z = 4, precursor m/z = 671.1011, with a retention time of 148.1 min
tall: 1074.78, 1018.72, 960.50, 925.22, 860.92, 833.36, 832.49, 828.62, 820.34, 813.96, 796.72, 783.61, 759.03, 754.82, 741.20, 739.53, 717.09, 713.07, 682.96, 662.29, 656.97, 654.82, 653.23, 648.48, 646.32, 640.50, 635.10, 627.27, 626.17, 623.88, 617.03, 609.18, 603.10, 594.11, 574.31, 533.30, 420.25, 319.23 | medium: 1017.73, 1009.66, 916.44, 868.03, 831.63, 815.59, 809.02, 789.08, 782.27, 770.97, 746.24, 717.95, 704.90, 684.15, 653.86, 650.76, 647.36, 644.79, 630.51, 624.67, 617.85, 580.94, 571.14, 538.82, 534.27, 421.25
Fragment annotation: 319.23 is y3, 420.25 is y4, 421.25 is y4 M+1, 533.30 is y5, 534.27 is y5 M+1, 626.17 is b12^2, 646.32 is y6, 647.36 is y6 M+1, 682.96 is b13^2, 739.53 is b14^2, 796.72 is b15^2, 820.34 is b7, 832.49 is y7, 860.92 is b16^2, 925.22 is b17^2, 960.50 is y8, 1074.78 is b19^2
Sequence: MVSHHN[Deamidated]LTTGATLINEQWLLTTAK selected as M+1
Probability correct: 85%
Calculated mass: 2679.3690 Da; Intensity explained: 33%; Backbone bonds with an ion: 11 of 23; Neutral mass: 2680.375 Da (M+1 peak); Residues whose order the peaks leave open: M1-L7, T8-T12, T22-K24

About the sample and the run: The sample under study is from Homo sapiens. Conditions of this sample: method: Orbitrap Fusion Lumos, trypsin digest, CID. The digesting enzyme was trypsin. Fragmentation was carried out by CID. Expect fragment mass errors of up to 0.5 m/z.